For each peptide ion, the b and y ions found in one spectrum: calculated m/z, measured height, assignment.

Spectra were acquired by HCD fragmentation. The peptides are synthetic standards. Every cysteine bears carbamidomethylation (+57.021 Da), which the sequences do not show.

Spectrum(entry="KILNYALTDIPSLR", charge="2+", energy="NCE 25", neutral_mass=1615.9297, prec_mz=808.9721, m_z=[1488.842, 1375.758, 1262.674, 1148.631, 1145.656, 1032.572, 985.568, 917.545, 914.531, 816.498, 801.446, 744.925, 703.414, 700.399, 688.383, 632.377, 585.372, 472.288, 469.313, 375.235, 355.270, 288.203, 242.186, 175.119], abundance=[3, 24, 23, 25, 21, 58, 59, 10, 50, 26, 58, 4, 21, 19, 6, 21, 100, 61, 7, 2, 17, 2, 13, 10], label=["y13", "y12", "y11", "y10", "b10", "b9", "y9", "b8", "y8", "b7", "y7", "y13++", "b6", "y6", "y12++", "b5", "y5", "y4", "b4", "y3", "b3", "y2", "b2", "y1"])

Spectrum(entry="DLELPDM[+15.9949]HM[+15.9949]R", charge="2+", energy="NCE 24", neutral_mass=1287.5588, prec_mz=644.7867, m_z=[1060.455, 967.419, 931.412, 818.328, 721.276, 606.249, 587.273, 530.731, 471.245, 466.210, 459.213, 409.668, 358.161, 322.154, 229.118, 175.119], abundance=[6, 2, 12, 100, 3, 4, 8, 16, 14, 36, 2, 28, 77, 3, 30, 2], label=["y8", "b8", "y7", "y6", "y5", "y4", "y9++", "y8++", "b4", "y7++", "y3", "y6++", "b3", "y2", "b2", "y1"])

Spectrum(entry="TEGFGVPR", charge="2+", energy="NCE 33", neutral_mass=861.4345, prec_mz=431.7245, m_z=[761.394, 632.352, 575.330, 428.262, 288.119, 272.172, 231.098, 175.119], abundance=[9, 100, 16, 35, 8, 17, 24, 46], label=["y7", "y6", "y5", "y4", "b3", "y2", "b2", "y1"])

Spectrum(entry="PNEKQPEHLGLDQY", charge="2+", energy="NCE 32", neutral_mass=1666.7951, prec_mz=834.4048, m_z=[1570.750, 1456.707, 1358.670, 1327.664, 1243.643, 1199.569, 1130.559, 1073.537, 1071.510, 974.458, 960.453, 845.415, 823.394, 785.878, 743.868, 728.857, 708.356, 694.352, 679.839, 664.336, 622.325, 597.299, 595.272, 565.783, 538.251, 537.272, 480.730, 469.241, 425.167, 341.146, 310.140, 212.103, 182.081], abundance=[4, 7, 13, 13, 8, 5, 8, 23, 84, 6, 21, 38, 10, 11, 29, 3, 16, 2, 61, 8, 19, 92, 8, 25, 3, 17, 16, 41, 11, 92, 28, 100, 9], label=["y13", "y12", "b12", "y11", "b11", "y10", "b10", "b9", "y9", "y8", "b8", "y7", "b7", "y13++", "b13++", "y12++", "y6", "b6", "b12++", "y11++", "b11++", "b5", "y5", "b10++", "y4", "b9++", "b8++", "b4", "y3", "b3", "y2", "b2", "y1"])

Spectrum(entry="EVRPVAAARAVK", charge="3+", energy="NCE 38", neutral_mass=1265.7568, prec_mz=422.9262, m_z=[882.552, 794.452, 785.499, 723.415, 686.431, 652.378, 615.394, 581.341, 569.364, 560.833, 544.357, 519.830, 511.299, 482.272, 475.780, 473.319, 441.780, 393.253, 385.219, 343.719, 317.218, 308.200, 246.181, 241.640, 229.118, 193.113, 147.113], abundance=[10, 10, 14, 10, 76, 32, 90, 47, 22, 25, 58, 24, 51, 3, 100, 12, 5, 2, 83, 5, 7, 8, 8, 3, 5, 3, 64], label=["y9", "b8", "y8", "b7", "y7", "b6", "y6", "b5", "y11++", "b11++", "y5", "y10++", "b10++", "b4", "b9++", "y4", "y9++", "y8++", "b3", "y7++", "y3", "y6++", "y2", "b4++", "b2", "b3++", "y1"])

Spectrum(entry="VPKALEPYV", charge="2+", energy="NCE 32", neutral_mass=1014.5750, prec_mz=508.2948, m_z=[916.514, 898.503, 819.461, 735.440, 638.387, 509.345, 458.761, 449.755, 396.261, 378.202, 368.224, 319.697, 281.150, 197.128, 118.086], abundance=[27, 55, 14, 29, 100, 22, 24, 7, 16, 63, 72, 8, 51, 19, 98], label=["y8", "b8", "y7", "b7", "b6", "b5", "y8++", "b8++", "b4", "y3", "b7++", "b6++", "y2", "b2", "y1"])

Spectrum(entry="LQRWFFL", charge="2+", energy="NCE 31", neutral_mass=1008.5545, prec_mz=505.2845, m_z=[896.478, 878.467, 768.419, 731.399, 584.330, 439.737, 426.239, 398.251, 366.203, 292.669, 279.170, 242.150, 132.102], abundance=[27, 52, 29, 100, 18, 5, 32, 18, 13, 2, 46, 8, 33], label=["y6", "b6", "y5", "b5", "b4", "b6++", "y3", "b3", "b5++", "b4++", "y2", "b2", "y1"])

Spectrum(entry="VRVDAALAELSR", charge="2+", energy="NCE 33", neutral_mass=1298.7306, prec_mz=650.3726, m_z=[1125.626, 1044.568, 1038.594, 945.500, 925.510, 830.473, 796.468, 759.436, 725.430, 688.399, 612.346, 575.315, 541.309, 470.272, 375.235, 256.177, 175.119], abundance=[17, 61, 17, 30, 59, 89, 16, 20, 22, 21, 14, 36, 11, 100, 40, 27, 42], label=["b11", "y10", "b10", "y9", "b9", "y8", "b8", "y7", "b7", "y6", "b6", "y5", "b5", "b4", "y3", "b2", "y1"])